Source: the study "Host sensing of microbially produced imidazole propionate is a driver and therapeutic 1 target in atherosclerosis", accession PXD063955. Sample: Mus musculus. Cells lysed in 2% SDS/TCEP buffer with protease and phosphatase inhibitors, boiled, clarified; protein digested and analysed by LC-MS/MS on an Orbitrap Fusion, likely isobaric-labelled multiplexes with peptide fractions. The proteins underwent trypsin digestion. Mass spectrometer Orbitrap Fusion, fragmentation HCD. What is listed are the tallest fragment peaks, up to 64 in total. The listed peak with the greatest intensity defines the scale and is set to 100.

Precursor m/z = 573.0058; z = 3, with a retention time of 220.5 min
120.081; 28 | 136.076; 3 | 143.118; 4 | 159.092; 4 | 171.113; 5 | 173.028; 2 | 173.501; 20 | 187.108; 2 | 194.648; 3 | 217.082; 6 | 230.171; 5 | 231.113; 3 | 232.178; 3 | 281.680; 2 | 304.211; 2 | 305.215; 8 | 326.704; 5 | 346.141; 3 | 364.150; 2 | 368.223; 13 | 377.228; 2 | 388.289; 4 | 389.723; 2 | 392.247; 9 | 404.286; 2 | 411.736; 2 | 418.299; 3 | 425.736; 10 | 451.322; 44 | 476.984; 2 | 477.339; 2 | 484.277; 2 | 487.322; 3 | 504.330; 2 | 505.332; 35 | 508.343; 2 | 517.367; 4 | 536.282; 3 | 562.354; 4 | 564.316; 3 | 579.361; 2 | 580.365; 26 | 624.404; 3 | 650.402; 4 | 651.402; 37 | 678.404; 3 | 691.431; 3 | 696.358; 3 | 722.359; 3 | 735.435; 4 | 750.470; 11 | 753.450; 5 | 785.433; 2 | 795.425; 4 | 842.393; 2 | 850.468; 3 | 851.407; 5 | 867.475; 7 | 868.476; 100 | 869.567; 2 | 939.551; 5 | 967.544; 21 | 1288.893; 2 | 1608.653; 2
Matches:
1) (tmtpro)-SLFTDVVAEK(tmtpro) | 0.99
Precursor error: +0.1 ppm; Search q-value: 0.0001; Protein: Alpha-2-macroglobulin (A2M, Q7SIH1); Location: 72-81; Species: Bos taurus; Residues the ladder does not order: F3-T4
Fragment assignments: 451.32 (y1) | 580.37 (y2) | 651.40 (y3) | 750.47 (y4) | 392.25 (b1) | 505.33 (b2) | 753.45 (b4) | 868.48 (b5) | 967.54 (b6) | 562.35 (y2-H2O) | 281.68 (y2-H2O^2) | 487.32 (b2-H2O) | 735.44 (b4-H2O) | 850.47 (b5-H2O) | 477.34 (a2) | 624.40 (a3) | 939.55 (a6) | 143.12 (int VA-CO) | 171.11 (int VA) | 217.08 (int TD) | 346.14 (int FTD-H2O) | 364.15 (int FTD) | 120.08 (F immonium) | 305.22 (intact tag)